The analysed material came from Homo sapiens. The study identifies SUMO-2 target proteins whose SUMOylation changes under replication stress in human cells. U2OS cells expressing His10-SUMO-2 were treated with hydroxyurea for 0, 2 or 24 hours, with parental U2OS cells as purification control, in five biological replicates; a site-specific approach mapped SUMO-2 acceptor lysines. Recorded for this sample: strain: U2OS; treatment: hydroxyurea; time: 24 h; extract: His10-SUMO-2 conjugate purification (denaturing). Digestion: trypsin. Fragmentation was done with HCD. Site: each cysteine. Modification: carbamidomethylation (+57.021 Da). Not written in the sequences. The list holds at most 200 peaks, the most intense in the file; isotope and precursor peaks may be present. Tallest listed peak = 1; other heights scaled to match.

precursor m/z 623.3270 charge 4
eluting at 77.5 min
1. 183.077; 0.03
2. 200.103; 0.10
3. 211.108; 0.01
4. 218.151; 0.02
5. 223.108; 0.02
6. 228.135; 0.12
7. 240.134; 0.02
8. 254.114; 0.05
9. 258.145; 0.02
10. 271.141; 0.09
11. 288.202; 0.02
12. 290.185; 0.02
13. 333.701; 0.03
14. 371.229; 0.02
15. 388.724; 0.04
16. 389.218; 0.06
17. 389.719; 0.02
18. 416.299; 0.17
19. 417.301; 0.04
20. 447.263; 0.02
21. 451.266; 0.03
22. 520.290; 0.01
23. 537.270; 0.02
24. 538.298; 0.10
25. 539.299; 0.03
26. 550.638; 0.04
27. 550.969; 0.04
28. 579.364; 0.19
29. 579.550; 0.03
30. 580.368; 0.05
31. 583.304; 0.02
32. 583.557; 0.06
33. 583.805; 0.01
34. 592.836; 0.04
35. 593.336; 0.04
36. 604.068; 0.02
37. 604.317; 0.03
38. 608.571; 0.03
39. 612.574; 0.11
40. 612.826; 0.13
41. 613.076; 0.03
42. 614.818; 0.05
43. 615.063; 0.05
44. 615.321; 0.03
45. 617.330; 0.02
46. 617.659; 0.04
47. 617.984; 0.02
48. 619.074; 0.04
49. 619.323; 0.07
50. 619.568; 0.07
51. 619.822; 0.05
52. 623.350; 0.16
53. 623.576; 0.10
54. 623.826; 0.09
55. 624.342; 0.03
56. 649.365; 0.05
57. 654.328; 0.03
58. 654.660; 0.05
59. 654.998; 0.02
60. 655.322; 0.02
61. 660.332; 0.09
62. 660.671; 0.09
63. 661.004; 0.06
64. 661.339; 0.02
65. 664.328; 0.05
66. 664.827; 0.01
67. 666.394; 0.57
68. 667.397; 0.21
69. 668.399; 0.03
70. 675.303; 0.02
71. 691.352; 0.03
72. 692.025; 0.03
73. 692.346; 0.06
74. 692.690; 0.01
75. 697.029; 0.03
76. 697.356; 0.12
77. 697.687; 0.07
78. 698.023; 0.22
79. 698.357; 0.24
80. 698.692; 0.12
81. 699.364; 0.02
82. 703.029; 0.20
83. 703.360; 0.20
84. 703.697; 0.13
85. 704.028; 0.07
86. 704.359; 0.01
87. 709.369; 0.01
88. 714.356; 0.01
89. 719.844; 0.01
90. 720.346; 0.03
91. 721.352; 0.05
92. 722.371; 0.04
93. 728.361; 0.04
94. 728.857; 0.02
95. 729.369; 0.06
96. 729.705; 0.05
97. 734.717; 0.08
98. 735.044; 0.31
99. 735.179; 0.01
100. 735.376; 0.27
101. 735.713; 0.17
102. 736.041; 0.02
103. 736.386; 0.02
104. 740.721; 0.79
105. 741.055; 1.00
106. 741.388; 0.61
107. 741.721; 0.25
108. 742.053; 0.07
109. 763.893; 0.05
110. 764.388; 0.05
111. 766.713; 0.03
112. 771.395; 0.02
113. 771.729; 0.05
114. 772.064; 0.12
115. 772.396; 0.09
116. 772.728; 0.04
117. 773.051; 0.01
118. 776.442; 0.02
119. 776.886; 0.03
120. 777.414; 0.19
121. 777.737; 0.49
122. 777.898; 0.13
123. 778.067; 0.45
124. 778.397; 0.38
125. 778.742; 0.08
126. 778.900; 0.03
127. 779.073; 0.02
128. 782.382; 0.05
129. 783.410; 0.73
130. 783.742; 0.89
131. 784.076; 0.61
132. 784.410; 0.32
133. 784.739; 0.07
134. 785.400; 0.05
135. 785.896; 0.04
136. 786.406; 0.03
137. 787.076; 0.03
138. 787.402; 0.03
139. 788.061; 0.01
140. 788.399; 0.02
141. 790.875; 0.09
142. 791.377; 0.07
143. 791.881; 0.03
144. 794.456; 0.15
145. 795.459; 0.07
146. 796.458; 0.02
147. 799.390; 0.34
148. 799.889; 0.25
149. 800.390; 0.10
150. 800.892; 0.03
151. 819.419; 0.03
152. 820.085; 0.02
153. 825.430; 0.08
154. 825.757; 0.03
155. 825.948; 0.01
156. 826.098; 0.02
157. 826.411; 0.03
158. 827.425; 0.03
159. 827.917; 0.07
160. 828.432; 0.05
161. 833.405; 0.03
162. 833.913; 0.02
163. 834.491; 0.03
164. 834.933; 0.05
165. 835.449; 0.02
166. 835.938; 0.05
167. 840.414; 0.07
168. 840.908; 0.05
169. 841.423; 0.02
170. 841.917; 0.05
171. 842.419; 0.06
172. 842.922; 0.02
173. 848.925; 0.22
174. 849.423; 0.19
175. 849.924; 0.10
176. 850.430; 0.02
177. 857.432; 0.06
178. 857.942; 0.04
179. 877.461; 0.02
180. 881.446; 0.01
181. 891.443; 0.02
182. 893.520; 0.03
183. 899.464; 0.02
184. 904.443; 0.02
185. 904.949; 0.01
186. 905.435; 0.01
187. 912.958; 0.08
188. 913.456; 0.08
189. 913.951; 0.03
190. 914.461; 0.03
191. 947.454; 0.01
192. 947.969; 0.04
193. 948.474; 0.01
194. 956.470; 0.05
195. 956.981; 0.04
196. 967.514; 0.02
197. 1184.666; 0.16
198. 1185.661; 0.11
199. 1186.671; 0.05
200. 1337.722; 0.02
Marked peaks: 228.135 is int(VQ) | 254.114 is b(2)-NH3 | 271.141 is b(2) | 290.185 is y(4) 2+ | 333.701 is y(5) 2+ | 388.724 is y(6)-H2O 2+ | 389.218 is y(6)-NH3 2+ | 389.719 is y(6)-NH3 2+ isotope | 416.299 is y(3) | 417.301 is y(3) isotope | 447.263 is y(7) 2+ | 520.290 is int(SYIR) | 550.638 is y(12) 3+ | 550.969 is y(12) 3+ isotope | 579.364 is y(4) | 580.368 is y(4) isotope | 617.330 is y(14) 3+ | 619.074 is precursor-NH3 4+ | 619.323 is precursor-NH3 4+ isotope | 619.568 is precursor-NH3 4+ 2nd isotope | 619.822 is precursor-NH3 4+ 3rd isotope | 649.365 is y(5)-NH3 | 666.394 is y(5) | 667.397 is y(5) isotope | 668.399 is y(5) 2nd isotope | 703.029 is y(16) 3+ | 703.360 is y(16) 3+ isotope | 703.697 is y(16) 3+ 2nd isotope | 704.028 is y(16) 3+ 3rd isotope | 740.721 is y(17) 3+ | 741.055 is y(17) 3+ isotope | 741.388 is y(17) 3+ 2nd isotope | 741.721 is y(17) 3+ 3rd isotope | 776.442 is y(6)-H2O | 783.410 is y(18) 3+ | 783.742 is y(18) 3+ isotope | 784.076 is y(18) 3+ 2nd isotope | 784.410 is y(18) 3+ 3rd isotope | 790.875 is b(12)-NH3 2+ | 791.377 is b(12)-NH3 2+ isotope | 791.881 is b(12)-NH3 2+ 2nd isotope | 794.456 is y(6) | 795.459 is y(6) isotope | 796.458 is y(6) 2nd isotope | 799.390 is b(12) 2+ | 799.889 is b(12) 2+ isotope | 800.390 is b(12) 2+ 2nd isotope | 800.892 is b(12) 2+ 3rd isotope | 840.414 is b(13)-NH3 2+ | 840.908 is b(13)-NH3 2+ isotope | 848.925 is b(13) 2+ | 849.423 is b(13) 2+ isotope | 849.924 is b(13) 2+ 2nd isotope | 850.430 is b(13) 2+ 3rd isotope | 893.520 is y(7) | 904.443 is b(14)-NH3 2+ | 904.949 is b(14)-NH3 2+ isotope | 912.958 is b(14) 2+ | 913.456 is b(14) 2+ isotope | 913.951 is b(14) 2+ 2nd isotope | 914.461 is b(14) 2+ 3rd isotope | 956.470 is b(15) 2+
Peptide call: (carb)-VQLQEAERRWEEVQSYIRK
Match confidence: very high, 99%
Chemical formula: C108H172N34O34
Theoretical neutral mass: 2489.2775 Da
Cleavages seen: 10 of 18
Species: Homo sapiens
Measured neutral mass: 2489.279 Da
Order not fixed by the main ion series: Q4-E5, A6-E7, R8-E12, I17-K19